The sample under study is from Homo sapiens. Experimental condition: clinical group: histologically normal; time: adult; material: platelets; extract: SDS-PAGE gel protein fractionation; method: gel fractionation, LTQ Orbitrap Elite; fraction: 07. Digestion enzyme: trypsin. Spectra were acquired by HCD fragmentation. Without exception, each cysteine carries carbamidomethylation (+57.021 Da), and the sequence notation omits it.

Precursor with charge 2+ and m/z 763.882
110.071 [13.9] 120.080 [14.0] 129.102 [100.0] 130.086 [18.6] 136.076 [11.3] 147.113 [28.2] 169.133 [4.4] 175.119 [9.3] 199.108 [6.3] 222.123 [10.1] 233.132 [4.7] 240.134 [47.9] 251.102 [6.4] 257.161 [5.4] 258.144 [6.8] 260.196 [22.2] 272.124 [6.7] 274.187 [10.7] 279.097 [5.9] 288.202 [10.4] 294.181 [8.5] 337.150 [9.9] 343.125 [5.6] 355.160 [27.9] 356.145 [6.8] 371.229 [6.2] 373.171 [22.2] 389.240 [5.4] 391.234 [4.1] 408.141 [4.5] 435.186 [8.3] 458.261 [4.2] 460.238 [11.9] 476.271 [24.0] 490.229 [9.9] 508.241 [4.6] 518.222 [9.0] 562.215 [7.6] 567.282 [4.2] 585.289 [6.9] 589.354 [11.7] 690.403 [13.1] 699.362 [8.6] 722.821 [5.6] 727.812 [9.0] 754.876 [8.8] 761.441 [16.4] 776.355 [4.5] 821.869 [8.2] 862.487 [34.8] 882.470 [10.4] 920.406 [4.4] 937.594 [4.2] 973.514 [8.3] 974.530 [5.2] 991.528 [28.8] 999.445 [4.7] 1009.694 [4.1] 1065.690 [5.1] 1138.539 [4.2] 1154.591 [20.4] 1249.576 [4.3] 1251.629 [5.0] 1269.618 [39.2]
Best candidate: Q[Deamidated]KDYETATLSEIK (99%)
Modifications: deamidation on Q1; Monoisotopic mass: 1525.7512 Da; Share of listed intensity explained: 69%; Bonds covered: 12 of 12; Species: Homo sapiens; Observed mass: 1525.749 Da; Stretches of unproven order: none
Marked peaks: 147.113: y1; 260.196: y2; 389.240: y3; 476.271: y4; 589.354: y5; 690.403: y6; 761.441: y7; 862.487: y8; 991.528: y9; 1154.591: y10; 1269.618: y11; 699.362: y12 2+; 258.144: b2; 373.171: b3; 129.102: y1-H2O; 130.086: y1-NH3; 371.229: y3-H2O; 458.261: y4-H2O; 973.514: y9-H2O; 240.134: b2-H2O; 355.160: b3-H2O; 356.145: b3-NH3; 518.222: b4-H2O; 920.406: b8-H2O; 754.876: precursor-H2O 2+; 251.102: int. DY-CO; 279.097: int. DY; 408.141: int. DYE; 136.076: Y immonium